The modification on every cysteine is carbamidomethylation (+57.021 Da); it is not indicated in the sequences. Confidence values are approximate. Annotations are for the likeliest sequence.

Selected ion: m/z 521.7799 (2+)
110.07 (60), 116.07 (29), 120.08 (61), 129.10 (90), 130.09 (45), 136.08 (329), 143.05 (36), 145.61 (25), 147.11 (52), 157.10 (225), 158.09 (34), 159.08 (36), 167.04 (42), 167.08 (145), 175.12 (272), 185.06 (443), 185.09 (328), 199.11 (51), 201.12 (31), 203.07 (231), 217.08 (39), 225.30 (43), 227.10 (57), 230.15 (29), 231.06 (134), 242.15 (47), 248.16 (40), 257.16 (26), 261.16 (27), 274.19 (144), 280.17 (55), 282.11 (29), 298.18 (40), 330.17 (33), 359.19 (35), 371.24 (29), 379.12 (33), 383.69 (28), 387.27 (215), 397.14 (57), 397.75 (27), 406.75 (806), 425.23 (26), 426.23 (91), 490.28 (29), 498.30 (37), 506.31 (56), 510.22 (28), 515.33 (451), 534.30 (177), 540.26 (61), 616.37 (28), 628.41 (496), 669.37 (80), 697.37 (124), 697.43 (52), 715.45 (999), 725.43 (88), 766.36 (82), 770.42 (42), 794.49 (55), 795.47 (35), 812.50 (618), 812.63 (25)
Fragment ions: 175.12 y1 +R, 274.19 y2 +V, 387.27 y3 +I, 515.33 y4 +Q, 628.41 y5 +L, 715.45 y6 +S, 812.50 y7 +P, 406.75 y7++, 231.06 b2 +DD, 158.09 y1-NH3, 257.16 y2-NH3, 498.30 y4-NH3, 697.43 y6-H2O, 794.49 y7-H2O, 795.47 y7-NH3, 397.75 y7-H2O++, 397.14 b4-H2O, 510.22 b5-H2O, 203.07 a2, 157.10 int. PS-CO, 167.08 int. PS-H2O, 185.09 int. PS, 201.12 int. SL, 242.15 int. LQ, 280.17 int. PSL-H2O, 298.18 int. PSL, 426.23 int. PSLQ
Suggested sequence: DDPSLQIVR, probability 0.99
Share of listed intensity explained: 69%
Source protein: Uncharacterized protein At2g34460, chloroplastic (At2g34460, Q8H124)
Neutral mass: 1041.545 Da

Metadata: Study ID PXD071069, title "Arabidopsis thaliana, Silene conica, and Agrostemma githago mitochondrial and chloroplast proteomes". Proteolysis was carried out with trypsin. Spectra were acquired by HCD fragmentation; the instrument was Q Exactive HF.